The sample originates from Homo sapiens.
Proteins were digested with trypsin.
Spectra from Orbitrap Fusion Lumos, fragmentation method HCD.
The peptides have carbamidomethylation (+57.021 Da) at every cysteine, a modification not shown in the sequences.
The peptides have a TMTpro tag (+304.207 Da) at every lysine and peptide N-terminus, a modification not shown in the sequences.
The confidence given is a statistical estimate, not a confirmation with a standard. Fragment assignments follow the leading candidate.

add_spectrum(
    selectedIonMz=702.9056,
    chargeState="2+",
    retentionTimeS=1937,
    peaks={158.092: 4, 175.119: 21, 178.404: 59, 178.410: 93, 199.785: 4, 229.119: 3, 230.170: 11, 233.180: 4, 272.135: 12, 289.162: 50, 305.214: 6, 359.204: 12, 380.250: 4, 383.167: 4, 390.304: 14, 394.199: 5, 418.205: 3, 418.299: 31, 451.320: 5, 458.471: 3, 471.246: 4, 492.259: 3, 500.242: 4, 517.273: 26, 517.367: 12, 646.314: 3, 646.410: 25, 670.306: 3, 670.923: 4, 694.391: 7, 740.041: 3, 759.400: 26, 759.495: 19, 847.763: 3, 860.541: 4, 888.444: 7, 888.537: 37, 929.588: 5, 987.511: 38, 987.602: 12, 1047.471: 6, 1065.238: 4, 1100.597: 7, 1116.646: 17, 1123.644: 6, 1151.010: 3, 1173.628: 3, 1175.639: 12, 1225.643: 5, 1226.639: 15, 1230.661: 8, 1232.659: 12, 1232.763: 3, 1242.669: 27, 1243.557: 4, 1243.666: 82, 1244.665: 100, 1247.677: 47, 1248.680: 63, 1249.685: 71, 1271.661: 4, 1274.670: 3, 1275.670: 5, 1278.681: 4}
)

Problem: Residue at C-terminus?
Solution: Arginine, i.e. R.

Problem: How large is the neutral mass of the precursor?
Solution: 1403.797 Da, found by subtracting 1.00728 from the m/z and multiplying the difference by 2.

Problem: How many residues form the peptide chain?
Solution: 9 amino acid residues.

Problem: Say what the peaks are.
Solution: y1 +R 175.119 | y2 +N 289.162 | y3 +E 418.205 | y4 +V 517.273 | y5 +E 646.314 | y6 +L 759.400 | y7 +E 888.444 | y8 +V 987.511 | b1 +I 418.299 | b2 +V 517.367 | b3 +E 646.410 | b4 +L 759.495 | b5 +E 888.537 | b6 +V 987.602 | b7 +E 1116.646 | y1-17 158.092 | y2-17 272.135 | y4-17 500.242 | a1 390.304 | a5 860.541 | precursor-17^2 694.391 | int(VELE) 471.246 | intact tag 305.214

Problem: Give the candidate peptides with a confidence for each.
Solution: IVELEVENR
Estimated probability: 99%

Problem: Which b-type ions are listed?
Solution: b1, b2, b3, b4, b5, b6 and b7.